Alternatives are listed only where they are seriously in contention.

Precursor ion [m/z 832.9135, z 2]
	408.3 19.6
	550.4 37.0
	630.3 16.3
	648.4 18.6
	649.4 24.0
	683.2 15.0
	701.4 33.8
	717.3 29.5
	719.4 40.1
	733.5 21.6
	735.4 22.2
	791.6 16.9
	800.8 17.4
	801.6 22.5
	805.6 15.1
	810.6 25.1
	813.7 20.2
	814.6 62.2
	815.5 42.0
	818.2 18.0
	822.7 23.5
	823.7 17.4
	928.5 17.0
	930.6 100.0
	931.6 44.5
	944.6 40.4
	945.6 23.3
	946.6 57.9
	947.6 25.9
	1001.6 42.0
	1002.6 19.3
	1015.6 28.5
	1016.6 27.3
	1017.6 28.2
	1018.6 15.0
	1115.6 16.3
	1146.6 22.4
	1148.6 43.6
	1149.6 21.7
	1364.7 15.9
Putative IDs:
- AGATSEMAP(+15.99)ALVAAFGGK: outside chance, 35%
Measured neutral mass: 1663.812 Da
Labelled peaks: 408.3 = y4, 550.4 = y6, 630.3 = b7-H2O, 648.4 = b7, 649.4 = y7, 683.2 = y14++, 701.4 = b8-H2O, 719.4 = b8, 733.5 = y15++, 928.5 = y10-H2O, 946.6 = y10, 947.6 = y10 isotope, 1017.6 = y11, 1018.6 = y11 isotope, 1115.6 = b12, 1148.6 = y12, 1149.6 = y12 isotope, 1364.7 = y14

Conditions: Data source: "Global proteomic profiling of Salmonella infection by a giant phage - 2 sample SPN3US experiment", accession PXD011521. Digest: trypsin. MS/MS acquired on LTQ Orbitrap Velos. Fragment masses are of low resolution, good to about 0.5 m/z.